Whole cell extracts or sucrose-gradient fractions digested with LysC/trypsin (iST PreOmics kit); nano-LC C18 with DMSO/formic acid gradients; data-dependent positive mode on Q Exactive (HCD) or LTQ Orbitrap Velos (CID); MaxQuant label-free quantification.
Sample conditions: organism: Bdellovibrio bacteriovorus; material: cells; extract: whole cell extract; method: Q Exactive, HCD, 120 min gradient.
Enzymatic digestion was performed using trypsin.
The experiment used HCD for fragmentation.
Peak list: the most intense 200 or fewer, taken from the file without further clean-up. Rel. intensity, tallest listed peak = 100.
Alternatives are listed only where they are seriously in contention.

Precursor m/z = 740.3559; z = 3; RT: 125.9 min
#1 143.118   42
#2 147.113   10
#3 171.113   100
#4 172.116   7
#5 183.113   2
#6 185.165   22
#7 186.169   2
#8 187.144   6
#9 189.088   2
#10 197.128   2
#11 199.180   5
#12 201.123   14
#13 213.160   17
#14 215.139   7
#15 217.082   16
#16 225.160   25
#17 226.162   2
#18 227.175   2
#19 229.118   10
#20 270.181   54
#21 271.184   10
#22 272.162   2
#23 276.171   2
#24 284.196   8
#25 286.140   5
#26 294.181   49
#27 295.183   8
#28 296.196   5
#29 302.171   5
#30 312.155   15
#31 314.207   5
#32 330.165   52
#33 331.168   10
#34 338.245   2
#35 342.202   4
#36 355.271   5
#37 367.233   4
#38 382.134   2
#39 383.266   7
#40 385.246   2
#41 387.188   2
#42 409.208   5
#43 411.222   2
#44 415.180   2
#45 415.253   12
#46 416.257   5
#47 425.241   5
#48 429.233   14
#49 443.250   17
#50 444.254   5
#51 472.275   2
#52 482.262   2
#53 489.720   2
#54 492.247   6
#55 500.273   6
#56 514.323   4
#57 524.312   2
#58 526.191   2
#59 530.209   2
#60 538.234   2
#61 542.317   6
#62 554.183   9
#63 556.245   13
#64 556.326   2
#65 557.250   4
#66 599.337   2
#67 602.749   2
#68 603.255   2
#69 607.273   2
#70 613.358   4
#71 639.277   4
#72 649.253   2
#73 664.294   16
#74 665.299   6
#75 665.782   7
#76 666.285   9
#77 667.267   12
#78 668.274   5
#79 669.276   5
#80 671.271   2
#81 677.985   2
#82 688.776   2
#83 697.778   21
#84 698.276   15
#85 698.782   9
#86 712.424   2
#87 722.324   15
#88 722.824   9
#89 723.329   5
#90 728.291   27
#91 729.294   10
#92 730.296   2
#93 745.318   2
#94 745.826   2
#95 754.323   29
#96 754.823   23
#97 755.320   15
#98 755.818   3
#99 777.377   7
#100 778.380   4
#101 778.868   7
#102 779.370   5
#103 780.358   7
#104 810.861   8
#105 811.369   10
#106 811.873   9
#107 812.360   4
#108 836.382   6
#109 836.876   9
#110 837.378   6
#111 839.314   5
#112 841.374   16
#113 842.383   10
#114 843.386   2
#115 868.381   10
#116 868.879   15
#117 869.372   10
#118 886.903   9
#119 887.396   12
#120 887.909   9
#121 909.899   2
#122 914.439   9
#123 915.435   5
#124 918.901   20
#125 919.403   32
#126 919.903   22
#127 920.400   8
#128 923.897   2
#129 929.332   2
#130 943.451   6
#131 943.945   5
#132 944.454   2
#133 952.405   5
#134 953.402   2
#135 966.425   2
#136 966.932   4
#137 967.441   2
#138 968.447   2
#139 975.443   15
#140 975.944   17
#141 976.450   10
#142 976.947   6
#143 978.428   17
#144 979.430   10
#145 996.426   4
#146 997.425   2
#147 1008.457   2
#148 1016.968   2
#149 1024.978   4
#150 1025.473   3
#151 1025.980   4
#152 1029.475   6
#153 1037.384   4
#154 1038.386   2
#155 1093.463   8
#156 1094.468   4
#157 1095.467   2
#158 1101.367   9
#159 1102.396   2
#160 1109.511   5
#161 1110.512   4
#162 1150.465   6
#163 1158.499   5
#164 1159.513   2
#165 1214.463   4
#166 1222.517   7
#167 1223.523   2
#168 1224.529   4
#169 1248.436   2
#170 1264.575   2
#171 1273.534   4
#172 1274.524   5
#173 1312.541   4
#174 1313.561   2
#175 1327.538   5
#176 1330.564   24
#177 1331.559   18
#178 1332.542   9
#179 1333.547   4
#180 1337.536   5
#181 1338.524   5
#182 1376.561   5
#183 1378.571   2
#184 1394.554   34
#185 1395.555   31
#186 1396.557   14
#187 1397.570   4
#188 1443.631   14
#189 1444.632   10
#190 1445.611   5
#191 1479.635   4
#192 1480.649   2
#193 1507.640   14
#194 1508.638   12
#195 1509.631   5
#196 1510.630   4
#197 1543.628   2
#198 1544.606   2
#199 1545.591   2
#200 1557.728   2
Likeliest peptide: VAVLTDILGDEDHLGDM[Oxidation]DFK 99%
Elemental formula: C96H151N23O35S
Calculated monoisotopic mass: 2218.0464 Da
Precursor error: -0.2 ppm
Share of listed intensity explained: 77%
Bonds covered: 17 of 19
Source protein: Polyribonucleotide nucleotidyltransferase (pnp, Q6MMS2)
Protein positions: 478-497
Fragment annotation: 171.113: b2, 270.181: b3, 330.165: int LTD, 294.181: y2, 143.118: a2, 1394.554: y12, 919.403: y16 2+ isotope, 1395.555: y12 isotope, 754.323: y13 2+, 728.291: y6, 754.823: y13 2+ isotope, 919.903: y16 2+ 2nd isotope, 185.165: int VL-CO, 697.778: y12 2+, 918.901: y16 2+, 213.160: int VL, 975.944: y17 2+ isotope, 978.428: y8, 443.250: int LTDI, 841.374: y7, 664.294: y6-CH4SO, 217.082: int TD, 698.276: y12 2+ isotope, 975.443: y17 2+, 312.155: int LTD-H2O, 868.879: y15 2+ isotope, 722.324: y13-CH4SO 2+, 755.320: y13 2+ 2nd isotope, 1396.557: y12 2nd isotope, 1443.631: y13-CH4SO, 1507.640: y13, 201.123: int DI-CO, 429.233: int VLTD, 556.245: y4, 1508.638: y13 isotope, 811.369: y14 2+ isotope, 229.118: int DI, 976.450: y17 2+ 2nd isotope, 271.184: b3 isotope, 1444.632: y13-CH4SO isotope, 331.168: int LTD isotope, 147.113: y1, 868.381: y15 2+, 842.383: y7 isotope, 729.294: y6 isotope, 979.430: y8 isotope, 914.439: y8-CH4SO, 698.782: y12 2+ 2nd isotope, 666.285: y12-CH4SO 2+ isotope, 811.873: y14 2+ 2nd isotope, 722.824: y13-CH4SO 2+ isotope, 886.903: y16-CH4SO 2+, 284.196: int AVL, 1093.463: y9, 920.400: y16 2+ 3rd isotope, 810.861: y14 2+, 295.183: y2 isotope, 777.377: y7-CH4SO, 215.139: int LT, 172.116: b2 isotope, 383.266: b4, 778.868: y14-CH4SO 2+, 665.782: y12-CH4SO 2+, 976.947: y17 2+ 3rd isotope, 943.451: y17-CH4SO 2+, 836.382: y15-CH4SO 2+, 187.144: int LT-CO, 665.299: y6-CH4SO isotope, 492.247: y4-CH4SO, 1509.631: y13 2nd isotope, 779.370: y14-CH4SO 2+ isotope, 723.329: y13-CH4SO 2+ 2nd isotope, 314.207: int VLT, 915.435: y8-CH4SO isotope, 943.945: y17-CH4SO 2+ isotope, 444.254: int LTDI isotope, 1158.499: y10-CH4SO, 199.180: int IL-CO, 286.140: int LGD, 355.271: a4, 296.196: int VLT-H2O, 1337.536: y11, 409.208: y3, 1094.468: y9 isotope, 1273.534: y11-CH4SO, 1025.980: y18 2+ 2nd isotope, 966.932: y17-NH3 2+, 342.202: int DIL, 557.250: y4 isotope, 1024.978: y18 2+, 1510.630: y13 3rd isotope, 778.380: y7-CH4SO isotope, 1397.570: y12 3rd isotope, 755.818: y13 2+ 3rd isotope, 1025.473: y18 2+ isotope, 197.128: int LT-H2O, 730.296: y6 2nd isotope, 382.134: int EDH, 967.441: y17-NH3 2+ isotope, 599.337: b6, 607.273: y5-CH4SO, 1095.467: y9 2nd isotope, 489.720: y8 2+, 538.234: y4-H2O, 189.088: int TD-CO, 276.171: y2-H2O, 712.424: b7, 602.749: y10-H2O 2+, 745.826: y13-H2O 2+ isotope, 186.169: int VL-CO isotope, 671.271: y5, 909.899: y16-H2O 2+, 1159.513: y10-CH4SO isotope, 385.246: int AVLT, 843.386: y7 2nd isotope, 688.776: y12-H2O 2+, 944.454: y17-CH4SO 2+ 2nd isotope, 745.318: y13-H2O 2+, 227.175: int IL, 603.255: y10-H2O 2+ isotope, 415.180: int LGDE